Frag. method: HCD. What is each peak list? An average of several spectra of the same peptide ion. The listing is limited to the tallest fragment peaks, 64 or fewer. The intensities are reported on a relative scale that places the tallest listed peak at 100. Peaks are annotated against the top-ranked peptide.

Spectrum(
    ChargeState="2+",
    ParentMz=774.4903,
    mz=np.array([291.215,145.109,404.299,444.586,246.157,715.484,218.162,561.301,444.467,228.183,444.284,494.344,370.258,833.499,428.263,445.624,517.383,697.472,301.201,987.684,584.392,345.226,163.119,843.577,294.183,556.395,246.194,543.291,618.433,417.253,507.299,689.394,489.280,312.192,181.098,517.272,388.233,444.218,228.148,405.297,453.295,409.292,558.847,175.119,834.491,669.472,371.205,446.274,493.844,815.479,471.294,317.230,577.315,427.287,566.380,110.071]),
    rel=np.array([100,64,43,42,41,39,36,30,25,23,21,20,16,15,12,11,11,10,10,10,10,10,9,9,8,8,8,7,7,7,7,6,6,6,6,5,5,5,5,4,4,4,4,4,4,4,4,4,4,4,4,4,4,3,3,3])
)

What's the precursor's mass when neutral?
Result 1546.966 Da; calc: (m/z − 1.00728) × 2.

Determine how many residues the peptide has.
Its length is 10 residues.

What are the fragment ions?
m/z 291.215: y1 +K(itraq4)
m/z 404.299: y2 +I
m/z 517.383: y3 +L
m/z 618.433: y4 +T
m/z 715.484: y5 +P
m/z 987.684: y6 +K(itraq4)
m/z 494.344: y6^2
m/z 246.157: b1 +(itraq4)-T
m/z 345.226: b2 +V
m/z 446.274: b3 +T
m/z 561.301: b4 +D
m/z 833.499: b5 +K(itraq4)
m/z 417.253: b5^2
m/z 697.472: y5-H2O
m/z 428.263: b3-H2O
m/z 543.291: b4-H2O
m/z 507.299: b7-H2O^2
m/z 218.162: a1
m/z 317.230: a2
m/z 294.183: int. PTL-H2O
m/z 312.192: int. PTL
m/z 370.258: int. K(itraq4)P
m/z 388.233: int. DK(itraq4)
m/z 489.280: int. TDK(itraq4)
m/z 584.392: int. K(itraq4)PTL
m/z 145.109: whole tag
m/z 405.297: y2+i
m/z 834.491: b5+i

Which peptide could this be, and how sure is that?
(itraq4)-TVTDK(itraq4)PTLIK(itraq4) - 99%

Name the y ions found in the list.
y1, y2, y3, y4, y5 and y6.

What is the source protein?
Transketolase-1, chloroplastic (TKL-1, Q8RWV0), residues 312 to 321.

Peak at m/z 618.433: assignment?
The ion at m/z 618.433 is y4, corresponding to the last 4 residues (TLIK), charge 1+.